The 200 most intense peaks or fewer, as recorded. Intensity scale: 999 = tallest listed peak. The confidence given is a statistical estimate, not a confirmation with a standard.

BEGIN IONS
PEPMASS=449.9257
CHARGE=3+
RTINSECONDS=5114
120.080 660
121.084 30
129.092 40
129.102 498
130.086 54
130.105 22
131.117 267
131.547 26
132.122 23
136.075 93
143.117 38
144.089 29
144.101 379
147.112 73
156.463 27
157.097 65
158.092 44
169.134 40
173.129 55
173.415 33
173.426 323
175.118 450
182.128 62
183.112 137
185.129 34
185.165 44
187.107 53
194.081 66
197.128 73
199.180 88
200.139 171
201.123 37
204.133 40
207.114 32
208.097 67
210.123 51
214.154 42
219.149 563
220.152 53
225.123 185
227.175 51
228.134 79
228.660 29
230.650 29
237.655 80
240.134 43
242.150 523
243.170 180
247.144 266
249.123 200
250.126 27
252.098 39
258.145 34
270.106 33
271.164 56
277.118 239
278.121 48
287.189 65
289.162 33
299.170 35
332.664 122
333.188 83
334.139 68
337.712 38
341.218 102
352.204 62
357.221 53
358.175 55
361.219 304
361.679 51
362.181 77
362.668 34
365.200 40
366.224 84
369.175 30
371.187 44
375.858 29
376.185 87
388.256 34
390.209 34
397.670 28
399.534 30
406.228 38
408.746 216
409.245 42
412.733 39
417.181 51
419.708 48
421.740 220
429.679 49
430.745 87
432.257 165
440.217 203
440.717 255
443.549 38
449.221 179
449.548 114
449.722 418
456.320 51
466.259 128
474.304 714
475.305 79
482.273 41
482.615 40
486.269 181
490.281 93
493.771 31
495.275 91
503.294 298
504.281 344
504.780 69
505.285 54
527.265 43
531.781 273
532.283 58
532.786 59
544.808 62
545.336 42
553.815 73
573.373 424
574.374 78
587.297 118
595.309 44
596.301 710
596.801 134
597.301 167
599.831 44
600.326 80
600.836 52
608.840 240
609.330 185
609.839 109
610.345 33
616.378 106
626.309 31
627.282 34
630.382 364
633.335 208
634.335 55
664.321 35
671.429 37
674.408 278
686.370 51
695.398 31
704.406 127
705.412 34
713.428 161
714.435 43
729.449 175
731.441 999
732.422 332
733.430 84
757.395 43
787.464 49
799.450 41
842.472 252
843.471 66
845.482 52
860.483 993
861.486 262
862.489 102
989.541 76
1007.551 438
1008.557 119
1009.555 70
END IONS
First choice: IQVFEGTVIK(+58.01)R (likely, 75%)
Explained peaks:
F immonium	120.080
F immonium 13C	121.084
y1-NH3	158.092
internal TV-CO	173.129
y1	175.118
internal TV-H2O	183.112
internal QV-CO	200.139
internal TV	201.123
a2	214.154
internal VF-CO	219.149
internal VF-CO 13C	220.152
b2-NH3	225.123
internal QV	228.134
y3 2+	237.655
internal GTV-H2O	240.134
b2	242.150
internal VF	247.144
internal FE-CO	249.123
internal FE-CO 13C	250.126
internal GTV	258.145
internal FE	277.118
internal FE 13C	278.121
y4 2+	287.189
internal FEG	334.139
y5 2+	337.712
b3	341.218
y6-H2O 2+	357.221
internal VFE-H2O	358.175
y2	361.219
y6 2+	366.224
internal VFE	376.185
y7-H2O 2+	421.740
y7 2+	430.745
y3	474.304
y3 13C	475.305
y8-H2O 2+	495.275
y8 2+	504.281
y8 2+ 13C	504.780
y8 2+ 13C2	505.285
y9-H2O 2+	544.808
y9 2+	553.815
y4	573.373
y4 13C	574.374
y10-H2O 2+	608.840
y10-NH3 2+	609.330
y6-H2O	713.428
y6-H2O 13C	714.435
y6	731.441
b7-H2O	757.395
y7-H2O	842.472
y7-H2O 13C	843.471
y7	860.483
y7 13C	861.486
y7 13C2	862.489
y8-H2O	989.541
y8	1007.551
y8 13C	1008.557
y8 13C2	1009.555

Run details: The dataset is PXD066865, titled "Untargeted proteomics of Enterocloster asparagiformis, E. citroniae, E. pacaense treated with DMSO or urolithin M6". Proteolysis: trypsin. For these measurements the instrument was Orbitrap Fusion.